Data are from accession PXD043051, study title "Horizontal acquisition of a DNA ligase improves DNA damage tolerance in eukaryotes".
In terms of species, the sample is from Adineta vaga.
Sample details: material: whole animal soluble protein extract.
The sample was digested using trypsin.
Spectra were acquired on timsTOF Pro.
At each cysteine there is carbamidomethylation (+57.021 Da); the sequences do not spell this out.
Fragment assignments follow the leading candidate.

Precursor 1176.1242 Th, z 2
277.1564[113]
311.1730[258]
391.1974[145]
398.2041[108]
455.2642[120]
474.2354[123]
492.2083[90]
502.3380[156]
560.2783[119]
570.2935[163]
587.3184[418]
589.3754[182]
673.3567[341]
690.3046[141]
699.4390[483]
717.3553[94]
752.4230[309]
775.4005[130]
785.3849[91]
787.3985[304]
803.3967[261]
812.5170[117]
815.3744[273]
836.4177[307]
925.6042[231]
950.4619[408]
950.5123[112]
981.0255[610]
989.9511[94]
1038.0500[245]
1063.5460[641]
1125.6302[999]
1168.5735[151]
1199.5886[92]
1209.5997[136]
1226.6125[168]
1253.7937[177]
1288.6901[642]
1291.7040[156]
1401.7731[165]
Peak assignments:
- y9, 1125.6302
- y10, 1288.6901
- b9, 1063.5460
- b8, 950.4619
- y6, 752.4230
- b7, 803.3967
- int NPV, 311.1730
- y5, 589.3754
- b10, 1226.6125
- y11, 1401.7731
- b10-NH3, 1209.5997
- a7, 775.4005
- b4, 474.2354
- int LY, 277.1564
- b7-H2O, 785.3849
Peptide call: VYNPVTEFLYPYLYTITVR
Estimated probability: 90%
Matched intensity: 47%
Order taken from the database: V1-P4, V5-E7, P11-L13, T15-R19